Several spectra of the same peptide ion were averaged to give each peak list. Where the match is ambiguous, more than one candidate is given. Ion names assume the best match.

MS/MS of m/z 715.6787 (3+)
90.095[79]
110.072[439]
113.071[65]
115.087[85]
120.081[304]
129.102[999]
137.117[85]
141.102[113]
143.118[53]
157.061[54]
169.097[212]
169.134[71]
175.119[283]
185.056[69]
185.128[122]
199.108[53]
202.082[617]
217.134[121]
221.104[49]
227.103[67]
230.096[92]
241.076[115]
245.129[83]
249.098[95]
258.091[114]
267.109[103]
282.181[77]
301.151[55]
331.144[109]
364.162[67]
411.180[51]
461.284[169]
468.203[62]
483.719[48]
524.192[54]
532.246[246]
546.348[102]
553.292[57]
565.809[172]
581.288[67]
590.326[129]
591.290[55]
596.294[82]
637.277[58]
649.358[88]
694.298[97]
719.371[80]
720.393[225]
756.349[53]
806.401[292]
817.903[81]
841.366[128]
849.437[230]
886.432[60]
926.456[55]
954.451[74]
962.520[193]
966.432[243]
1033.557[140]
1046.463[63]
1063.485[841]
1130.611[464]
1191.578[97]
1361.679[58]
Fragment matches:
175.119,y1
461.284,y4
590.326,y5
719.371,y6
806.401,y7
966.432,y8
483.719,y8++
1063.485,y9
532.246,y9++
1191.578,y10
596.294,y10++
1361.679,y12
817.903,y15++
886.432,y16++
591.290,y16+++
245.129,b2
841.366,b8
954.451,b9
1046.463,y9-NH3
217.134,a2
926.456,a9
199.108,int PE-CO
227.103,int PE
230.096,int PC[+57.0215]-CO
241.076,int HC
249.098,int EH-H2O
258.091,int PC[+57.0215]
267.109,int EH
331.144,int CGIG
364.162,int PEH
411.180,int HCGI
524.192,int PEHCG
637.277,int PEHCGI
110.072,immonium H
120.081,immonium F
Match: FPEHCGIGIKPC[+57.0215]SEEGTKR
Probability correct: 0.99
Chemical formula: C91H145N27O29S2 | Intensity explained: 51% | Cleavages seen: 13 of 18

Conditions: Sample from Escherichia coli. Fragmentation: HCD.